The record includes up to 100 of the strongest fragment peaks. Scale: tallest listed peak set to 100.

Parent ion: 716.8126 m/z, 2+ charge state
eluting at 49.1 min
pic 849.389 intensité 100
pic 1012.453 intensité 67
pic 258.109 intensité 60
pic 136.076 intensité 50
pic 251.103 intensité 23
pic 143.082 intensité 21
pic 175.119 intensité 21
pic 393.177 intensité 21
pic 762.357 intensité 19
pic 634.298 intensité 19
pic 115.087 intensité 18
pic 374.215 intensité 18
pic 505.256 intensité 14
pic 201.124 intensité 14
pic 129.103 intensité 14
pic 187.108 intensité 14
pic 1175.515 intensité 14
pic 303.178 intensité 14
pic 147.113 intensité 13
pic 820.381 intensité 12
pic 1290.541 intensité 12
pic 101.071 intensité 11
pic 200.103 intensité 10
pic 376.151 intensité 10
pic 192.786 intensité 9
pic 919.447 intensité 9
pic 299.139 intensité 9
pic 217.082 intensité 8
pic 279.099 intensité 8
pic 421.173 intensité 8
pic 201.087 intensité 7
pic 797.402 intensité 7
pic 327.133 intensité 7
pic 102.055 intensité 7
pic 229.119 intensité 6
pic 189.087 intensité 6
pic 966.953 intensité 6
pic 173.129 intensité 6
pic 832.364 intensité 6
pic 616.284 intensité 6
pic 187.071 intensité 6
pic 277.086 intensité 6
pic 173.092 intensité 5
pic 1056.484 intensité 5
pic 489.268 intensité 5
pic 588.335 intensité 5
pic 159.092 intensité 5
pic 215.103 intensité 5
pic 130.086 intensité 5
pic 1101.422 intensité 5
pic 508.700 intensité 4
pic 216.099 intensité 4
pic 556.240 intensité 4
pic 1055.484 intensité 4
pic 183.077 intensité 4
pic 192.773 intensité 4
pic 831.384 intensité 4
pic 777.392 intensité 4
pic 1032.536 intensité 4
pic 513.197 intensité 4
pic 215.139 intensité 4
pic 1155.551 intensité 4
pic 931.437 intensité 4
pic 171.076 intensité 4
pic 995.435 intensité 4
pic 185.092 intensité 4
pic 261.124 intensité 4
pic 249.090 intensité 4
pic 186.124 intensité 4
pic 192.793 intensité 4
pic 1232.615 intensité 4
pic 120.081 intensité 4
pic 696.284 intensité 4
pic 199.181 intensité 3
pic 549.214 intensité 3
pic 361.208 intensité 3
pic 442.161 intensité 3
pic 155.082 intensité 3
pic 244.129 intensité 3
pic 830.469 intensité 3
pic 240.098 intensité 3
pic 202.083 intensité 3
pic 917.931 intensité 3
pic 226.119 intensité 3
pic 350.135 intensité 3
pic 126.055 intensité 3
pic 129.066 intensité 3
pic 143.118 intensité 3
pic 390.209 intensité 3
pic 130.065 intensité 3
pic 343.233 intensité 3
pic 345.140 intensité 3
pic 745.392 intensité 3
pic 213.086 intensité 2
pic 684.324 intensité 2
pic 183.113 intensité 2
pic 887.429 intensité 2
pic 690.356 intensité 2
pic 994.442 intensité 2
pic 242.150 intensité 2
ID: AADYYSQQ(+0.98)MAQR
Estimated confidence: 0.98
Elemental formula: C60H89N17O22S; Calculated monoisotopic mass: 1431.6089 Da; Protein match: Guanylate-binding protein 6 (GBP6, Q6ZN66); Protein positions: 330-341; Taxon: Homo sapiens; Stretches of unproven order: none
Ions assigned: {"101.071": "imm(Q)", "115.087": "a2", "136.076": "imm(Y)", "143.082": "b2", "175.119": "y1", "187.071": "internal AD", "200.103": "internal AQ", "216.099": "internal SQ", "240.098": "b3-H2O", "251.103": "internal YS", "258.109": "b3", "279.099": "internal DY", "299.139": "internal YY-CO", "303.178": "y2", "327.133": "internal YY", "345.140": "internal SQQ(+0.98)", "350.135": "internal ADY", "374.215": "y3", "393.177": "a4", "421.173": "b4", "442.161": "internal DYY", "505.256": "y4", "513.197": "internal ADYY", "634.298": "y5", "762.357": "y6", "831.384": "y7-H2O", "832.364": "y7-NH3", "849.389": "y7", "994.442": "y8-H2O", "995.435": "y8-NH3", "1012.453": "y8", "1175.515": "y9", "1290.541": "y10"}

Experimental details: Organism: Homo sapiens. The peptides result from digestion with trypsin. The technique used to fragment the peptides was HCD.